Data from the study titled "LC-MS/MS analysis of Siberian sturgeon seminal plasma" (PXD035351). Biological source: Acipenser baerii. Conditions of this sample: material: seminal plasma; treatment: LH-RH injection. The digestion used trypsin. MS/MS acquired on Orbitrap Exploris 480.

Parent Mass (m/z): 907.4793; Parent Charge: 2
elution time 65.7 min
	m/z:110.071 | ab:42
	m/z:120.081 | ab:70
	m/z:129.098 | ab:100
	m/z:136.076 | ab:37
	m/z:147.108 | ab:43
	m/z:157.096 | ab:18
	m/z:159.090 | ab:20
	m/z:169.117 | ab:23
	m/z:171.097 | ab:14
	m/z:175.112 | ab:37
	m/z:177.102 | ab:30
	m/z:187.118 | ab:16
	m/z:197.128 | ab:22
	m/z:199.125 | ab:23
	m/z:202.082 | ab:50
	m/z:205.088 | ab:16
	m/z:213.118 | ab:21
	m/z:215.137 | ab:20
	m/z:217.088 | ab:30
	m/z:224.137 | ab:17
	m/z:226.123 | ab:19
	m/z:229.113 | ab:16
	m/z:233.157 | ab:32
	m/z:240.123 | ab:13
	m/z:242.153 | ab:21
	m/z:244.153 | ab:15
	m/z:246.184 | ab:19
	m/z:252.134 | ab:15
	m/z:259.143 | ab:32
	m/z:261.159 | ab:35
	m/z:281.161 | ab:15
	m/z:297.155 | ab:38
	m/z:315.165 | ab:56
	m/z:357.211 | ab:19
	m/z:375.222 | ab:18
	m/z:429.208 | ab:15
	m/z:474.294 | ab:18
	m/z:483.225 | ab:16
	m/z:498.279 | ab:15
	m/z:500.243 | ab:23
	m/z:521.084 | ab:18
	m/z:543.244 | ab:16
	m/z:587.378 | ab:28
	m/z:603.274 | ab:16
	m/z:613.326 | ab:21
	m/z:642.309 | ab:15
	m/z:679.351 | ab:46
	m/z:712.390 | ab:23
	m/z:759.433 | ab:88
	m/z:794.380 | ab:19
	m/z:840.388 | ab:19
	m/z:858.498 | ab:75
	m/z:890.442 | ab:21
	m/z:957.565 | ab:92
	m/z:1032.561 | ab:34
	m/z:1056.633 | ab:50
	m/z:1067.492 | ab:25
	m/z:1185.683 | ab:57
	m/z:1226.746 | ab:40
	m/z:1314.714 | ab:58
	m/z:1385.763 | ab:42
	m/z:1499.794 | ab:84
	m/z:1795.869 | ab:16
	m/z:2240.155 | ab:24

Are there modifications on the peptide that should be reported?
None.

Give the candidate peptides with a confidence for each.
NSINAEEVVVGDLVEVK
Assignment confidence: very strong
Next best: none

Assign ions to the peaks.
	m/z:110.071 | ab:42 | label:n/a
	m/z:120.081 | ab:70 | label:n/a
	m/z:129.098 | ab:100 | label:n/a
	m/z:136.076 | ab:37 | label:n/a
	m/z:147.108 | ab:43 | label:n/a
	m/z:157.096 | ab:18 | label:int(VG)
	m/z:159.090 | ab:20 | label:n/a
	m/z:169.117 | ab:23 | label:n/a
	m/z:171.097 | ab:14 | label:n/a
	m/z:175.112 | ab:37 | label:n/a
	m/z:177.102 | ab:30 | label:n/a
	m/z:187.118 | ab:16 | label:n/a
	m/z:197.128 | ab:22 | label:n/a
	m/z:199.125 | ab:23 | label:n/a
	m/z:202.082 | ab:50 | label:b2
	m/z:205.088 | ab:16 | label:n/a
	m/z:213.118 | ab:21 | label:n/a
	m/z:215.137 | ab:20 | label:n/a
	m/z:217.088 | ab:30 | label:n/a
	m/z:224.137 | ab:17 | label:n/a
	m/z:226.123 | ab:19 | label:n/a
	m/z:229.113 | ab:16 | label:n/a
	m/z:233.157 | ab:32 | label:n/a
	m/z:240.123 | ab:13 | label:n/a
	m/z:242.153 | ab:21 | label:n/a
	m/z:244.153 | ab:15 | label:n/a
	m/z:246.184 | ab:19 | label:y2
	m/z:252.134 | ab:15 | label:n/a
	m/z:259.143 | ab:32 | label:n/a
	m/z:261.159 | ab:35 | label:n/a
	m/z:281.161 | ab:15 | label:n/a
	m/z:297.155 | ab:38 | label:b3-H2O
	m/z:315.165 | ab:56 | label:b3
	m/z:357.211 | ab:19 | label:y3-H2O
	m/z:375.222 | ab:18 | label:y3
	m/z:429.208 | ab:15 | label:b4
	m/z:474.294 | ab:18 | label:y4
	m/z:483.225 | ab:16 | label:b5-NH3
	m/z:498.279 | ab:15 | label:n/a
	m/z:500.243 | ab:23 | label:b5
	m/z:521.084 | ab:18 | label:n/a
	m/z:543.244 | ab:16 | label:n/a
	m/z:587.378 | ab:28 | label:y5
	m/z:603.274 | ab:16 | label:n/a
	m/z:613.326 | ab:21 | label:n/a
	m/z:642.309 | ab:15 | label:n/a
	m/z:679.351 | ab:46 | label:n/a
	m/z:712.390 | ab:23 | label:n/a
	m/z:759.433 | ab:88 | label:y7
	m/z:794.380 | ab:19 | label:n/a
	m/z:840.388 | ab:19 | label:b8-NH3
	m/z:858.498 | ab:75 | label:y8
	m/z:890.442 | ab:21 | label:n/a
	m/z:957.565 | ab:92 | label:y9
	m/z:1032.561 | ab:34 | label:n/a
	m/z:1056.633 | ab:50 | label:y10
	m/z:1067.492 | ab:25 | label:n/a
	m/z:1185.683 | ab:57 | label:y11
	m/z:1226.746 | ab:40 | label:n/a
	m/z:1314.714 | ab:58 | label:y12
	m/z:1385.763 | ab:42 | label:y13
	m/z:1499.794 | ab:84 | label:y14
	m/z:1795.869 | ab:16 | label:n/a
	m/z:2240.155 | ab:24 | label:n/a

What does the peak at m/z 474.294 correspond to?
Ion: y4. m/z: 474.294. Corresponds to the last 4 residues (VEVK), charge 1+.

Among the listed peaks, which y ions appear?
y2, y3, y4, y5, y7, y8, y9, y10, y11, y12, y13 and y14.